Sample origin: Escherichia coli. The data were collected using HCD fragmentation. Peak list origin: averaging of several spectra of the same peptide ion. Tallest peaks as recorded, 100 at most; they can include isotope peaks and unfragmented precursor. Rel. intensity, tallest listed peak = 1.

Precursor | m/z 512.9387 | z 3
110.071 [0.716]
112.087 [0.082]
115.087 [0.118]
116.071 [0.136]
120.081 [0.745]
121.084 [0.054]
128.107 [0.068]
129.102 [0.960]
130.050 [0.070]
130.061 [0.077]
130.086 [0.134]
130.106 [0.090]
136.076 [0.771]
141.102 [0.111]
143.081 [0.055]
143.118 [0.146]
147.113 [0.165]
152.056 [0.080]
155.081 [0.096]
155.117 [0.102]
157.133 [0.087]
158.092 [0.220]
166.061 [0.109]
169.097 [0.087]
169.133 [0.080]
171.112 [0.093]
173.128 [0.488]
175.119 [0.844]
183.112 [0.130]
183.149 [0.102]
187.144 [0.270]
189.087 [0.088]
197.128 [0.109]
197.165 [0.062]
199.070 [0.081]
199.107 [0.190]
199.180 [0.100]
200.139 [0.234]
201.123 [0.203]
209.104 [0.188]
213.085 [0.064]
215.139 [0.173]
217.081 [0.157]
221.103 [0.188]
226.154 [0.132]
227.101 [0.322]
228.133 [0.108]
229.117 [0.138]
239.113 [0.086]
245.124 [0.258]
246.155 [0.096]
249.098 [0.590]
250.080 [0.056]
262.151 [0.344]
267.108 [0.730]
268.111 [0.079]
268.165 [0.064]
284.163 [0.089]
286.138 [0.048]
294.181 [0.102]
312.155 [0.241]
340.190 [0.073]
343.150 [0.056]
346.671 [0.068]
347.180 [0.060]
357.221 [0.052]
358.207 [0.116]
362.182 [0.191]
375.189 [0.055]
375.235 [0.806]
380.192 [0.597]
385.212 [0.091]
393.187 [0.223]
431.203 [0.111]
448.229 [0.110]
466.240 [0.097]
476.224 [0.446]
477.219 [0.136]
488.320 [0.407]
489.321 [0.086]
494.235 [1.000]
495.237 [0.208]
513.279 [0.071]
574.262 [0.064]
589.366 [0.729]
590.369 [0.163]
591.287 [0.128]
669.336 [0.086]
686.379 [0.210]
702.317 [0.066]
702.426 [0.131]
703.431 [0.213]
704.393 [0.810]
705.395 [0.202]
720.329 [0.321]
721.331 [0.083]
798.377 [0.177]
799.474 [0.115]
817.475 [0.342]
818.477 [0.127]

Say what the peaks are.
175.119,y1
262.151,y2
375.235,y3
488.320,y4
589.366,y5
704.393,y6
817.475,y7
267.108,b2
380.192,b3
494.235,b4
591.287,b5
720.329,b6
158.092,y1-NH3
245.124,y2-NH3
357.221,y3-H2O
358.207,y3-NH3
686.379,y6-H2O
799.474,y7-H2O
249.098,b2-H2O
362.182,b3-H2O
476.224,b4-H2O
574.262,b5-NH3
702.317,b6-H2O
239.113,a2
466.240,a4
173.128,int LS-CO
183.112,int LS-H2O
187.144,int TL-CO
189.087,int DT-CO
197.128,int TL-H2O
199.070,int DT-H2O
199.107,int PE-CO
200.139,int LN-CO
201.123,int LS
215.139,int TL
217.081,int DT
227.101,int PE
228.133,int LN
229.117,int ID
340.190,int PEI
669.336,int PEIDTL
110.071,imm(H)
112.087,imm(R-NH3)
268.111,b2 13C
477.219,b4-H2O 13C
489.321,y4 13C
495.237,b4 13C
590.369,y5 13C
705.395,y6 13C
721.331,b6 13C
818.477,y7 13C

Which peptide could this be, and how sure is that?
1) EHLNPEIDTLLSR 0.99

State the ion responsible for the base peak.
The signal at m/z 494.235 corresponds to b4, namely the first 4 residues (EHLN), charge 1+.

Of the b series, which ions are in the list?
b2, b3, b4, b5 and b6.

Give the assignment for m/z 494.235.
m/z: 494.235 | Ion: b4 | Description: the first 4 residues (EHLN), charge 1+

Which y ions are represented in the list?
y1, y2, y3, y4, y5, y6 and y7.